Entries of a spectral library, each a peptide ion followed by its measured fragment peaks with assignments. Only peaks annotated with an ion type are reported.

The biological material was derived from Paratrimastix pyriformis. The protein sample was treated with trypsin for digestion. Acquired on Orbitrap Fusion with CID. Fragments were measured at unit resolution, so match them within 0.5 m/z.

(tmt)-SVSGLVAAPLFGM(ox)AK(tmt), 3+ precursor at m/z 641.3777
376.36 : 65% [y1], 377.35 : 13% [y1 13C], 399.70 : 12% [y5^2], 422.48 : 76% [b7^2], 447.25 : 27% [y2], 448.28 : 8% [y2 13C], 458.06 : 66% [b8^2], 504.74 : 100% [y7^2],
506.69 : 46% [b9^2], 540.49 : 24% [y8^2], 562.84 : 75% [b10^2], 575.70 : 8% [y9^2], 594.31 : 19% [y3], 595.30 : 10% [y3 13C], 616.25 : 8% [y10-H2O^2], 651.31 : 45% [y4],
673.44 : 22% [b5], 674.53 : 10% [b5 13C], 738.32 : 21% [b13^2], 772.39 : 10% [b6], 774.13 : 65% [b14^2], 798.27 : 19% [y5], 914.54 : 86% [b8], 915.68 : 57% [b8 13C],
1008.62 : 53% [y7], 1009.52 : 21% [y7 13C]
Confidence in the match: confident, 99%

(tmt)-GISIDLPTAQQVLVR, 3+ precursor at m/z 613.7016
274.21 : 29% [y2], 387.35 : 21% [y3], 486.38 : 11% [y4], 506.32 : 100% [y9^2], 540.43 : 44% [b9-H2O^2], 562.92 : 18% [y10^2], 607.72 : 13% [prec-H2O^3], 715.33 : 39% [b5],
726.99 : 69% [b12^2], 742.47 : 36% [y6], 783.44 : 65% [b13^2], 828.52 : 92% [b6], 833.01 : 82% [b14^2]
Confidence in the match: confident, 99%

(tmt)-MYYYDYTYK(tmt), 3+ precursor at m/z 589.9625
320.77 : 6% [y3^2], 376.36 : 82% [y1], 377.39 : 6% [y1 13C], 393.35 : 11% [y4-H2O^2], 402.19 : 12% [y4^2], 450.76 : 16% [y5-H2O^2], 459.75 : 6% [y5^2], 539.36 : 92% [y2],
540.43 : 7% [y2 13C], 564.80 : 25% [b6^2], 583.94 : 98% [prec-H2O^3], 606.17 : 19% [b7-H2O^2], 615.22 : 80% [b7^2], 640.34 : 32% [y3], 641.36 : 5% [y3 13C], 687.66 : 100% [b3 or b8-H2O^2],
704.30 : 5% [y8^2], 850.53 : 17% [b4], 965.40 : 34% [b5], 966.38 : 5% [b5 13C], 1128.54 : 8% [b6], 1211.60 : 9% [b7-H2O], 1229.65 : 7% [b7]
Confidence in the match: confident, 99%

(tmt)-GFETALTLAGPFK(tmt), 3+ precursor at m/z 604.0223
310.85 : 25% [y3^2], 339.26 : 8% [y4^2], 376.29 : 12% [y1], 377.32 : 2% [y1 13C], 475.27 : 6% [b7^2], 522.94 : 52% [b8-H2O^2], 531.80 : 24% [b8^2], 567.37 : 100% [b9^2],
595.80 : 62% [b10^2], 620.44 : 58% [y3], 677.39 : 46% [y4], 678.40 : 4% [y4 13C], 748.55 : 20% [y5], 931.56 : 3% [b7-H2O], 949.48 : 3% [b7], 1133.65 : 3% [b9],
1190.84 : 14% [b10], 1191.83 : 3% [b10 13C]
Confidence in the match: confident, 99%